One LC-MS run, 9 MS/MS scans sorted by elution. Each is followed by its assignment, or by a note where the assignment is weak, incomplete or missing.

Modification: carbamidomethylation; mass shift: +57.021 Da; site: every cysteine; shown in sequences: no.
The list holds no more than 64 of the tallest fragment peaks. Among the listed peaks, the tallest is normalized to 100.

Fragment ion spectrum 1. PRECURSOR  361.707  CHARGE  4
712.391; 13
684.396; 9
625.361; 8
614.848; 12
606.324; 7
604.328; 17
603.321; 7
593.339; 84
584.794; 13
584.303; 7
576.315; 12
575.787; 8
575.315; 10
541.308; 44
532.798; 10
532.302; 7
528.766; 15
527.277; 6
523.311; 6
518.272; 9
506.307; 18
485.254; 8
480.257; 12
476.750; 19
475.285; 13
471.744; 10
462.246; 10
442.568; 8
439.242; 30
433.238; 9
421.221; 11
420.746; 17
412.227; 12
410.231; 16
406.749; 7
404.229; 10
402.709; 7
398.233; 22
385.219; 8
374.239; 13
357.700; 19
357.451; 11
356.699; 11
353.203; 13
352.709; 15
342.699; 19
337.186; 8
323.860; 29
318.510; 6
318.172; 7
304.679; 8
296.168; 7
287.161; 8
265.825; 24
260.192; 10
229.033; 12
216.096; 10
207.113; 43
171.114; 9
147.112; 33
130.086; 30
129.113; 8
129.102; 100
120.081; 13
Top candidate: KSFARIHETNLK, 0.99
PTMs: none
Backbone bonds with an ion: 7 of 11
Precursor neutral mass: 1442.799 Da
Labelled peaks:
immonium F	120.081
y1-H2O	129.102
immonium R	129.113
y1-NH3	130.086
y1	147.112
b5-NH3^2	287.161
parent-NH3^4	357.451
parent-NH3^4+i	357.700
y3	374.239
y10^3	410.231
b7-NH3^2	412.227
b7^2	420.746
b11^3	433.238
y11^3	439.242
int. SFAR	462.246
y4	475.285
b8-NH3^2	476.750
b9-NH3^2	527.277
y9-H2O^2	532.302
y9-NH3^2	532.798
y9^2	541.308
b10-NH3^2	584.303
y5	604.328
y10-NH3^2	606.324
y10^2	614.848

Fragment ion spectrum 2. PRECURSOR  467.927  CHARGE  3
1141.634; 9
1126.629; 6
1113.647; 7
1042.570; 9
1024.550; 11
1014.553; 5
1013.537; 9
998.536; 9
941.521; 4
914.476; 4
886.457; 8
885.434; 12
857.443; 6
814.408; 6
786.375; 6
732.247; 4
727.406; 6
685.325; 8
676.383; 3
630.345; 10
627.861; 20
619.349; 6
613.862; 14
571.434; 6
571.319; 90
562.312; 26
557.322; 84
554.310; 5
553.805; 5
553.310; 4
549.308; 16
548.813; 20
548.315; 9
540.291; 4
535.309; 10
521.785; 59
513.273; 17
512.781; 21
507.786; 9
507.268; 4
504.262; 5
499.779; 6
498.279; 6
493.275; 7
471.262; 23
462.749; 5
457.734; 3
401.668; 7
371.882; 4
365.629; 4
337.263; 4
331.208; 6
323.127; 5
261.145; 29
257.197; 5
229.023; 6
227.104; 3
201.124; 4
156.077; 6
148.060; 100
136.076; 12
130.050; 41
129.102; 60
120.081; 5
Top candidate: KKANDRLDTVLE, 0.90
PTMs: none
Backbone bonds with an ion: 5 of 11
Precursor neutral mass: 1400.759 Da
Labelled peaks:
b2^2	129.102
y1-H2O	130.050
y1	148.060
int. TV	201.124
b2	257.197
y2	261.145
b8-NH3^2	462.749
b8^2	471.262
b9-H2O^2	512.781
b9-NH3^2	513.273
b9^2	521.785
b10-H2O^2	562.312
b10^2	571.319
b11-NH3^2	619.349
b11^2	627.861
b8	941.521
b9-H2O	1024.550
b9	1042.570
b10	1141.634

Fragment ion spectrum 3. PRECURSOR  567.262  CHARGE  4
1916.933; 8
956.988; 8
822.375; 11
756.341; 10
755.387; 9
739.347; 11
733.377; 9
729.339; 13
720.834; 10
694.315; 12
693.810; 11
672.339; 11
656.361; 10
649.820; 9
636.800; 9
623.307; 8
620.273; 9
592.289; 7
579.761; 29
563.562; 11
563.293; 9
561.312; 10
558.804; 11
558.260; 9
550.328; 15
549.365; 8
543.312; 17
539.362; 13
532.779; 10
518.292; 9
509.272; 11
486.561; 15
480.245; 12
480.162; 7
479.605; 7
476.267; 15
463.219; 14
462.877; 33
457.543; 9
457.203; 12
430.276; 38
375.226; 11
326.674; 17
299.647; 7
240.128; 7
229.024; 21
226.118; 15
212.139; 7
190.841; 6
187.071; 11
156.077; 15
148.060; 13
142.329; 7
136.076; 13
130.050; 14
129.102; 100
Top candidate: KNKEDQYDHLDAADM[Oxidation]TKVE, 0.90
PTMs: oxidation on M15
Backbone bonds with an ion: 7 of 18
Precursor neutral mass: 2265.019 Da
Labelled peaks:
y1-H2O	130.050
immonium Y	136.076
y1	148.060
b2-NH3	226.118
b5-NH3^2	299.647
y3	375.226
b11^3	462.877
y4	476.267
b12^3	486.561
b9^2	579.761
y5	623.307
b11^2	693.810
b11^2+i	694.315
b12-NH3^2	720.834
b12^2	729.339
b13-NH3^2	756.341
b14^2	822.375

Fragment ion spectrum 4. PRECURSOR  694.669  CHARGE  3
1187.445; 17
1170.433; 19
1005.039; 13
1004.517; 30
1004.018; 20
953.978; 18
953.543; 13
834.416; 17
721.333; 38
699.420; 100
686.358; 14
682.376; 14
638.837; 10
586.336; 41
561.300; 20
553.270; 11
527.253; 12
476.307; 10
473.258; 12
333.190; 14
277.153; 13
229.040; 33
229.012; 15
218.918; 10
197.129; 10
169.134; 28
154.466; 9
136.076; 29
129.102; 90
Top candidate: KNVMLLPVGSADDGAHSQNE, 0.60
Precursor neutral mass: 2080.985 Da
Labelled peaks:
b4	473.258
b5	586.336
b6	699.420
y12-NH3	1170.433
y12	1187.445
Another precursor seems to contribute: KNLNEKDYELLCLDGTR/3 at m/z 694.35, with y3 333.190, y5 561.300, y6 721.333, y7 834.416

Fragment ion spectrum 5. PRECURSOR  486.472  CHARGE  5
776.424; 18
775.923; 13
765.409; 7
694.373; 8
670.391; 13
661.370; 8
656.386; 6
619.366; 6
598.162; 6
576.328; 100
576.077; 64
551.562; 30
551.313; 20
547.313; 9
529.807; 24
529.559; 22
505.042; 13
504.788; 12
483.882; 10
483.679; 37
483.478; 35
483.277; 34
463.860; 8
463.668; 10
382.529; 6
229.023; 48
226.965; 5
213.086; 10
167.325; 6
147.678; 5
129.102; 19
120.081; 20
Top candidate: KNIHGIRTGLFTPDLAFEATVK, 0.60
Precursor neutral mass: 2427.324 Da
Labelled peaks:
immonium F	120.081
y1-H2O	129.102
y5	547.313
b11^2	619.366
b12-NH3^2	661.370
y6	694.373
y7	765.409
b14^2	775.923
b14^2+i	776.424

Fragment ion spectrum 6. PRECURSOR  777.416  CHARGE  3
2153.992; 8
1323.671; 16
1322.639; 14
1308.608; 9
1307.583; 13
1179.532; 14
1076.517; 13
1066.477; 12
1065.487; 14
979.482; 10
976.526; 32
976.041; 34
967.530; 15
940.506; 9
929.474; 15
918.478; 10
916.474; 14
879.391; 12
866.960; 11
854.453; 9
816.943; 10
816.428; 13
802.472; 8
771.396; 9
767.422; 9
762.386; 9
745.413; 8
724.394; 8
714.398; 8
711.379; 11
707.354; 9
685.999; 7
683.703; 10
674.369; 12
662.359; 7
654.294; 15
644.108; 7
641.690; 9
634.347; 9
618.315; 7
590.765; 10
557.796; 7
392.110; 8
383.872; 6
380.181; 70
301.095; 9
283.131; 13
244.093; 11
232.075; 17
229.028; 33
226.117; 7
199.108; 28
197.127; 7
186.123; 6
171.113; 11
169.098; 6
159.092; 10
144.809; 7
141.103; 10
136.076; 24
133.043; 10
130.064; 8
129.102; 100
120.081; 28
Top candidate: KNAGQVFRGFLEGKVTFAPTY, 0.90
PTMs: none
Backbone bonds with an ion: 7 of 20
Precursor neutral mass: 2329.226 Da
Labelled peaks:
immonium F	120.081
immonium Y	136.076
b2-NH3	226.117
y2	283.131
y3	380.181
b12^2	674.369
b7	745.413
y15^2	866.960
y16^2	916.474
b17^2	940.506
b18-NH3^2	967.530
b18^2	976.041

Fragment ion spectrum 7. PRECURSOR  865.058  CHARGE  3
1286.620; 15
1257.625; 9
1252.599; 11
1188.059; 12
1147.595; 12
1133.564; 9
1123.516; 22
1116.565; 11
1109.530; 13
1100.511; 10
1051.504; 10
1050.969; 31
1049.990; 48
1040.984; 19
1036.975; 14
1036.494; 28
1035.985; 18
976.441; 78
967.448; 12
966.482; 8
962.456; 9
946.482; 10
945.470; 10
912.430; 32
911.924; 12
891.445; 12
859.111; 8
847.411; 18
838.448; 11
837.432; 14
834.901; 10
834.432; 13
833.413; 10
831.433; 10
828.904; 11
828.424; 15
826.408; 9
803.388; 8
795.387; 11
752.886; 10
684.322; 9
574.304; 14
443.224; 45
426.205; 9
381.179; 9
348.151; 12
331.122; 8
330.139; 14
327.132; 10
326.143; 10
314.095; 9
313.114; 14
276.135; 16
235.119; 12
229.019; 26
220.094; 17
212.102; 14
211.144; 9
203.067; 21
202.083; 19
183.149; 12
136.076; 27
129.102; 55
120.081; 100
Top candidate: KGNSSESIEAIREYEEEFFQNS, 0.90
PTMs: none
Backbone bonds with an ion: 8 of 21
Precursor neutral mass: 2592.152 Da
Labelled peaks:
immonium F	120.081
immonium Y	136.076
y2-H2O	202.083
y2-NH3	203.067
y2	220.094
y3-H2O	330.139
y3-NH3	331.122
y3	348.151
b8	803.388
b15^2	847.411
b16^2	911.924
b17-H2O^2	967.448
b17^2	976.441
b18-H2O^2	1040.984
b18^2	1049.990
b11	1116.565
b19^2	1123.516

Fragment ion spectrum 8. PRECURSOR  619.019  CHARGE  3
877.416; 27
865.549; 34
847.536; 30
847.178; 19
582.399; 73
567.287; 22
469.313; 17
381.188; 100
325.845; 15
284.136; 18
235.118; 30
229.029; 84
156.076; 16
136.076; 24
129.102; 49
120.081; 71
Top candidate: KGLVAIPVSIFYSVPHQ, 0.90
PTMs: none
Backbone bonds with an ion: 7 of 16
Precursor neutral mass: 1854.035 Da
Labelled peaks:
immonium F	120.081
immonium Y	136.076
int. PH	235.118
y2	284.136
y3	381.188
b5	469.313
y5	567.287
b6	582.399
b9-H2O	847.536
b9	865.549
y7	877.416

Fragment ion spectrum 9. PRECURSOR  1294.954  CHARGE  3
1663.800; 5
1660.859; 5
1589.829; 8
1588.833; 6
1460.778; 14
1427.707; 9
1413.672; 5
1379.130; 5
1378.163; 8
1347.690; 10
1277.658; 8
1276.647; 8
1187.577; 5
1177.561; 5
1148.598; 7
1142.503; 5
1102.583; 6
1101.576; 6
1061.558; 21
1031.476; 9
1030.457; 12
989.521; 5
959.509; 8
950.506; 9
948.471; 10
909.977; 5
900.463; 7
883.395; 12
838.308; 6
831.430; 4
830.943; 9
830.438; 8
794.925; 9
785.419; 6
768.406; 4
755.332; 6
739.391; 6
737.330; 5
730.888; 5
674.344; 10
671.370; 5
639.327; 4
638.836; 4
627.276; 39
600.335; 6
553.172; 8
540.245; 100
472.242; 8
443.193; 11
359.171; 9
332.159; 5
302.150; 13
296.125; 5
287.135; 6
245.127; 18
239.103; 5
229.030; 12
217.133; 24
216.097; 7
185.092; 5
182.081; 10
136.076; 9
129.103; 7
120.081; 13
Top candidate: KDLDKANYLSQALQAGTVWVNCYDVFGAQSPFGGY, 0.99
PTMs: only the fixed ones
Backbone bonds with an ion: 22 of 34
Precursor neutral mass: 3881.840 Da
Labelled peaks:
immonium F	120.081
immonium Y	136.076
y1	182.081
int. SP	185.092
int. SQ	216.097
int. PF-CO	217.133
y2	239.103
int. PF	245.127
int. SQA	287.135
y3	296.125
int. PFG	302.150
int. SPF	332.159
int. PFGG	359.171
y4	443.193
b4	472.242
y5	540.245
int. NCYD	553.172
b5	600.335
y6	627.276
b11^2	638.836
b6	671.370
b12^2	674.344
b13^2	730.888
y7-H2O	737.330
y7	755.332
b7	785.419
b14^2	794.925
b15^2	830.438
b15^2+i	830.943
y9	883.395
b17-H2O^2	900.463
b8	948.471
b18-NH3^2	950.506
y10	1030.457
b9	1061.558
b20^2	1101.576
b10	1148.598
b11	1276.647
b11+i	1277.658
b12	1347.690
b13	1460.778
b14	1588.833
b14+i	1589.829
b30-NH3^2	1663.800

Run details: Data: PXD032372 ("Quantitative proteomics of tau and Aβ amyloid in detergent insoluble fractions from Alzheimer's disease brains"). The biological material was derived from Homo sapiens. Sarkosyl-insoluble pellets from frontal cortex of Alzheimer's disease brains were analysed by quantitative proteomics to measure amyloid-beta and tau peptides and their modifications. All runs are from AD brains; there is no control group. The protease used was Lys-N. Fragmentation by HCD; spectra measured on Orbitrap Eclipse.